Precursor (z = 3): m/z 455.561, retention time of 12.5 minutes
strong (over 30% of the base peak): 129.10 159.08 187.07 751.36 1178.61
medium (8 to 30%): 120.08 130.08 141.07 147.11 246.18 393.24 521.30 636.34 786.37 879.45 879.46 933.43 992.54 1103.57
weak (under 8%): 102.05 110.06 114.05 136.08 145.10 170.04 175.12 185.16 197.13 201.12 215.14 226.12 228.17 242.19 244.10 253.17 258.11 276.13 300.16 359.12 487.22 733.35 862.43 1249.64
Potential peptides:
#1 DAGEIKDDGAFVK [0.99]
Chemical formula: C59H93N15O22
Matched intensity: 66%
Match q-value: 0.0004
Precursor neutral mass: 1363.661 Da
Assignments:
* 159.08 = a2
* 1178.61 = y11
* 751.36 = y7
* 187.07 = b2
* 147.11 = y1
* 120.08 = immonium F
* 879.46 = y8
* 992.54 = y9
* 521.30 = y5
* 246.18 = y2
* 1103.57 = y10-H2O
* 636.34 = y6
* 862.43 = y8-NH3
* 733.35 = y7-H2O
* 1249.64 = y12
* 102.05 = immonium E
* 359.12 = internal-DDGA
* 197.13 = y3²⁺
* 242.19 = internal-IK
* 276.13 = internal-GAF
* 300.16 = internal-GEI
* 228.17 = y2-H2O
* 258.11 = internal-AGE

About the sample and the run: Enzymatic digestion was performed using trypsin.